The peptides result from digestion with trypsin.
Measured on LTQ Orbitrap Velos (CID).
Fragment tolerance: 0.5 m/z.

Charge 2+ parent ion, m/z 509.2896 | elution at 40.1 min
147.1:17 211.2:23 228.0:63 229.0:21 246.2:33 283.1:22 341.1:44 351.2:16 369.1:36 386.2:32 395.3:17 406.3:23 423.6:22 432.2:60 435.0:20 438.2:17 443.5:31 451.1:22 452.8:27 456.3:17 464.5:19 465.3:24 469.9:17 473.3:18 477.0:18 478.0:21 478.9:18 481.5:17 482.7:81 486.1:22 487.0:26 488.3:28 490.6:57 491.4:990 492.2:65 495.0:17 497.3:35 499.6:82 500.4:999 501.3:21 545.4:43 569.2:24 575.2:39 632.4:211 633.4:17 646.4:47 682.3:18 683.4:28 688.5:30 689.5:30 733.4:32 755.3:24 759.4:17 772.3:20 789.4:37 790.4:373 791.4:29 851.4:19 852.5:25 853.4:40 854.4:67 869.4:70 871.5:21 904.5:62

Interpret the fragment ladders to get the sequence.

The 2+ precursor at m/z 509.2896 corresponds to a neutral mass of 1016.565 Da.

With water plus a proton (19.018) as the starting point, the y ladder from the C-terminus reads:
y1 147.1: +128.1 = K/Q
y2 246.2: +99.1 = V
y3 432.2: +186.0 = W
y4 545.4: +113.2 = L/I
y5 632.4: +87.0 = S
y6 733.4: +101.0 = T
y7 790.4: +57.0 = G
y8 904.5: +114.1 = N
Delta mass, final y ion to intact peptide (MH+): 113.1 = L/I

In the b series, reading runs from the N-terminus and begins at a proton (1.007):
b? 386.2: +385.2 = a gap of unknown composition
b? 871.5: +485.3 = a gap of unknown composition
MH+ less water exceeds the last b ion by 128.1, corresponding to K/Q

It matches LNGTSIWVK, which is 1016.565 Da by calculation. The ladders do not distinguish L from I or K from Q.

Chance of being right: 99%
Marked peaks: 147.1 [y1], 246.2 [y2], 432.2 [y3], 545.4 [y4], 632.4 [y5], 733.4 [y6], 790.4 [y7], 904.5 [y8], 452.8 [y8 2+], 386.2 [b4], 871.5 [b8], 211.2 [b2-NH3], 369.1 [b4-NH3], 569.2 [b6-NH3], 755.3 [b7-NH3], 853.4 [b8-H2O], 854.4 [b8-NH3], 500.4 [parent-H2O 2+], 633.4 [y5 isotope], 791.4 [y7 isotope]